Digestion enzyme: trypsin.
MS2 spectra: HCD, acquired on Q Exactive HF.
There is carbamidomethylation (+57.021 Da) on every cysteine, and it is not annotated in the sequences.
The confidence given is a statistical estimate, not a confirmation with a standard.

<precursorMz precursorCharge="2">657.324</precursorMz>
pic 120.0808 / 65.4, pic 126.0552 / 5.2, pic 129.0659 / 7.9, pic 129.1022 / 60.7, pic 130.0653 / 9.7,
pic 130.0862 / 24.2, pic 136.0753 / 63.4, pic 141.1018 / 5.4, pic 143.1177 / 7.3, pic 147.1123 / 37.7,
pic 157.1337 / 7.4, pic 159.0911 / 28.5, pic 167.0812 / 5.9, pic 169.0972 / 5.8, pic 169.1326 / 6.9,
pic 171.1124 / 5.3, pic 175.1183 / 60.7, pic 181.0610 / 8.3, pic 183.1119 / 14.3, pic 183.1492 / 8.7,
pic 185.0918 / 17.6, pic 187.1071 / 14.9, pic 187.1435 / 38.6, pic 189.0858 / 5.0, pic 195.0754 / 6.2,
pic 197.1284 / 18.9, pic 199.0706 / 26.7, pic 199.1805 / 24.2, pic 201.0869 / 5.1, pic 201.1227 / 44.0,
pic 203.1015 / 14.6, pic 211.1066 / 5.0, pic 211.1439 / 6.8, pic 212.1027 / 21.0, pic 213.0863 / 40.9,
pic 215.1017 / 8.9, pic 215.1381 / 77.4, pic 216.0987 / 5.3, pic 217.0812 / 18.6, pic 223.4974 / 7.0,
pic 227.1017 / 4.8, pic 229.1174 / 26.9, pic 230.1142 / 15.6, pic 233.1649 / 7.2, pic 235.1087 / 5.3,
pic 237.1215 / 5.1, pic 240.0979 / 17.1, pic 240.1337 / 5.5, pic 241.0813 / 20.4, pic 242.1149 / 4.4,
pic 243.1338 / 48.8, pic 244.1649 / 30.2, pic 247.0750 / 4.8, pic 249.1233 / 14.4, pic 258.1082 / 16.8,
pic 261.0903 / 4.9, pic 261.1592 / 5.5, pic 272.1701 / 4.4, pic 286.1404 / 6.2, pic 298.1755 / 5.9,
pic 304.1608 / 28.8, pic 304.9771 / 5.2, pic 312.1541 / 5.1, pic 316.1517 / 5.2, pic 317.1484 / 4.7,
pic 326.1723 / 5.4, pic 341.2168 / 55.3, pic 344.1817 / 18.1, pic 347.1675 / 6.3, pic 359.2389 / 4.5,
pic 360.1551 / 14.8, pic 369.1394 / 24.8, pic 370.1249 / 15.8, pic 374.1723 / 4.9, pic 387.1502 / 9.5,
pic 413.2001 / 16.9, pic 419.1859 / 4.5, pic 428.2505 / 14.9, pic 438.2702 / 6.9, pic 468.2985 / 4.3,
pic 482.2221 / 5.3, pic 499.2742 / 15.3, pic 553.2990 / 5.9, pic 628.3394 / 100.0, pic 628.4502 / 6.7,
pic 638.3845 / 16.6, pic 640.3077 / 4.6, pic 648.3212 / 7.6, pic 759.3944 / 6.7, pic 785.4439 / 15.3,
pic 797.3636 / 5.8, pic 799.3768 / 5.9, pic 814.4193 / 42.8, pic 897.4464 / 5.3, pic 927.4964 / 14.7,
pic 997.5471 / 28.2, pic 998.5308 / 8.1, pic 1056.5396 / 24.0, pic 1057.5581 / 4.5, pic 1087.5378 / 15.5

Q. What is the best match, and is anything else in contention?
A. QEEIWPALGDR - firm, 99%

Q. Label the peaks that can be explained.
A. 159.09: imm(W); 175.12: y1; 230.11: a2; 240.10: b2-H2O; 241.08: b2-NH3; 258.11: b2; 286.14: int LGD; 347.17: y3; 369.14: b3-H2O; 370.12: b3-NH3; 387.15: b3; 482.22: b4-H2O; 628.34: y6; 648.32: parent-H2O++; 814.42: y7; 927.50: y8; 1056.54: y9

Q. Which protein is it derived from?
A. Huntingtin (Htt, P42859), residues 1102 to 1112.

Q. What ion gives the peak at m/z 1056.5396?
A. You are looking at y9 at m/z 1056.5396, which corresponds to the last 9 residues (EIWPALGDR), charge 1+.

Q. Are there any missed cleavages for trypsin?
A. The peptide contains none.

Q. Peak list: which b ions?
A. b2 and b3.